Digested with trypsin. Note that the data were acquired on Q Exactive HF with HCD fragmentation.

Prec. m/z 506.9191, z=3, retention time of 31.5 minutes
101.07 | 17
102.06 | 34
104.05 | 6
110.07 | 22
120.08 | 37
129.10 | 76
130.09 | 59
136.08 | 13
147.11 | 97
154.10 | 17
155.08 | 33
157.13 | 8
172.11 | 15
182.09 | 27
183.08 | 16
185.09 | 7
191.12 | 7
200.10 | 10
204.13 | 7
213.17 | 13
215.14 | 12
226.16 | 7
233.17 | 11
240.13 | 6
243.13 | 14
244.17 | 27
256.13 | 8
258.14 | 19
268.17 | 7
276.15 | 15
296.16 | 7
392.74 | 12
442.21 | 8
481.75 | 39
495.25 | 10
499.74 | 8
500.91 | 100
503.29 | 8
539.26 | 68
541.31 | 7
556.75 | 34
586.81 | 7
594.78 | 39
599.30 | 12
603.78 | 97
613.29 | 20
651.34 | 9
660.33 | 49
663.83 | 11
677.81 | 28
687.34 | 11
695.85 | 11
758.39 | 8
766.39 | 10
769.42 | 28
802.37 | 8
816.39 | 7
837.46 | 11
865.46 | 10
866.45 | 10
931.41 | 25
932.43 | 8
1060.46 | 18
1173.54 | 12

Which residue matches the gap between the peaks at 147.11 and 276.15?
The distance between the peaks is 129.04, which fits the residue mass of glutamate (E), 129.04.

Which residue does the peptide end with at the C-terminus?
It is lysine (K).

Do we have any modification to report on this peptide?
No, there is none to report.

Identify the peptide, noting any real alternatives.
QALEDSTRDNLEK (very strong, 99%)

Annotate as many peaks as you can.
m/z 101.07: a1
m/z 102.06: immonium E
m/z 129.10: y1-H2O
m/z 130.09: y1-NH3
m/z 147.11: y1
m/z 172.11: a2
m/z 182.09: b2-H2O
m/z 183.08: b2-NH3
m/z 200.10: b2
m/z 215.14: internal-LE-CO
m/z 243.13: internal-LE
m/z 258.14: y2-H2O
m/z 276.15: y2
m/z 296.16: b3-NH3
m/z 481.75: y8(2+)
m/z 499.74: b9-H2O(2+)
m/z 500.91: p-H2O(3+)
m/z 503.29: y4
m/z 539.26: y9(2+)
m/z 556.75: b10-H2O(2+)
m/z 594.78: y10-H2O(2+)
m/z 603.78: y10(2+)
m/z 613.29: b11-H2O(2+)
m/z 660.33: y11(2+)
m/z 677.81: b12-H2O(2+)
m/z 695.85: y12(2+)

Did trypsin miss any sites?
Yes: after R8 (1 in all).